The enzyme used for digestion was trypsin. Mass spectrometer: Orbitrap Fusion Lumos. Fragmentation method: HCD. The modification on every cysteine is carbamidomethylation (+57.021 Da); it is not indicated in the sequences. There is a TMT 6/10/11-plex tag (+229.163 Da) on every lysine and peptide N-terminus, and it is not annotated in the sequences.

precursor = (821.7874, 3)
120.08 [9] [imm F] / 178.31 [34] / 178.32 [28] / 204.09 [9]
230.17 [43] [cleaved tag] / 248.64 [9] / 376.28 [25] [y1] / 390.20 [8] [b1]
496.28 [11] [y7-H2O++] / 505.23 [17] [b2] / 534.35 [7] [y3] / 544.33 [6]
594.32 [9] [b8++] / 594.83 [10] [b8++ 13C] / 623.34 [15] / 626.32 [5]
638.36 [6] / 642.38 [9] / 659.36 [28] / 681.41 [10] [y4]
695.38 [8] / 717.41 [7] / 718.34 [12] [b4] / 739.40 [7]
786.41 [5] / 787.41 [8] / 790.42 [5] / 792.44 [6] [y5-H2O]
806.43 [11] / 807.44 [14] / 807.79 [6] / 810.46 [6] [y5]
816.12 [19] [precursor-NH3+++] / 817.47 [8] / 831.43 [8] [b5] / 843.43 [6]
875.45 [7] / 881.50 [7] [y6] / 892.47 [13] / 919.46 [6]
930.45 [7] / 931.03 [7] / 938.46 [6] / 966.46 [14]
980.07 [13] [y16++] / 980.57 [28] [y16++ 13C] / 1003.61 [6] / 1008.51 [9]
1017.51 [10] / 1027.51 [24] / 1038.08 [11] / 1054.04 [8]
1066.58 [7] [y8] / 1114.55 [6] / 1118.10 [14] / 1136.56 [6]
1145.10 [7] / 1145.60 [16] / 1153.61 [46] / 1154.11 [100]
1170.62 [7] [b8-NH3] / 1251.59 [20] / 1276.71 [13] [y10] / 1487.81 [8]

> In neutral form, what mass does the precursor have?
2462.340 Da, obtained as 3 × (m/z − 1.00728).

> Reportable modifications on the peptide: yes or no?
No, none.

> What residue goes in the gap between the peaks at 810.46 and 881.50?
Measured gap 71.04 versus residue mass 71.04: a match to alanine (A).

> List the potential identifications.
  CDVNISIRPIGQAEFGTK 99%

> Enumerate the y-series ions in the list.
y1, y3, y4, y5, y6, y8, y10 and y16.